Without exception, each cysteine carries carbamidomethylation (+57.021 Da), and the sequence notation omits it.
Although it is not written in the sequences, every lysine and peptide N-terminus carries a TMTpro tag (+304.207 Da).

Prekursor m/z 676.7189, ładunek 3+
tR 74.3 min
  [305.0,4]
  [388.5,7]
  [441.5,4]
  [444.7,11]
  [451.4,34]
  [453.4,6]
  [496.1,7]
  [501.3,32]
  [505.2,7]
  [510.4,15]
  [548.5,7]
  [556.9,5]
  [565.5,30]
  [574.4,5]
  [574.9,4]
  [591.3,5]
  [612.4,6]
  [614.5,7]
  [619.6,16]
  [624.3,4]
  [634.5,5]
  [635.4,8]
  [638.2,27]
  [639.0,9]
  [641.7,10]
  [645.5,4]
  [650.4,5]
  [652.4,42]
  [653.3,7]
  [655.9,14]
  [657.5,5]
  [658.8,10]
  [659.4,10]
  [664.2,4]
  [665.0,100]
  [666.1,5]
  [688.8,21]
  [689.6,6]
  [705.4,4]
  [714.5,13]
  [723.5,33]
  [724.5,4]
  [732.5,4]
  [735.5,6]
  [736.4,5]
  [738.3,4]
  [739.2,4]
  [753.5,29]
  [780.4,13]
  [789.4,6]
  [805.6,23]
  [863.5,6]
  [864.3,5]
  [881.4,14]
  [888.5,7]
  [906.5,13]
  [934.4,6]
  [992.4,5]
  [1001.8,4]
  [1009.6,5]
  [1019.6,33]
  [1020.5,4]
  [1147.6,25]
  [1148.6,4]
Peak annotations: 451.4 y1+, 652.4 y3+, 753.5 y4+, 881.4 y5+, 1009.6 y6+, 505.2 y6++, 612.4 y8++, 705.4 y9++, 805.6 b4+, 906.5 b5+, 1019.6 b6+, 510.4 b6++, 1147.6 b7+, 574.4 b7++, 638.2 b8++, 688.8 b9++, 732.5 b10++, 635.4 y3-NH3+, 735.5 y4-H2O+, 863.5 y5-H2O+, 888.5 b5-H2O+, 501.3 b6-H2O++, 723.5 b10-H2O++, 780.4 b11-H2O++, 565.5 y2+ or b7-H2O++, 653.3 y3+ M+1, 1020.5 b6+ M+1, 1148.6 b7+ M+1
Possible sequences:
#1 QSVWTLQQTSNK | confident
Theoretical neutral mass: 2027.1297 Da
Explained intensity: 58%
Bonds covered: 9 of 11
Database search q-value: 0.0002
Source protein: Prominin-1 (Prom1, O54990)
Location: 699-710
Taxon: Mus musculus
Measured neutral mass: 2027.135 Da

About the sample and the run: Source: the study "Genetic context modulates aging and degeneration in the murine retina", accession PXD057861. Sample: Mus musculus. The sample: material: retina; mixed conditions: nine mouse strains at 4, 12 and 18 months, both sexes, plus pooled carrier channel. enzyme=trypsin. Acquisition details: instrument Orbitrap Eclipse, fragmentation CID. MS2 resolution: low (0.5 m/z tolerance).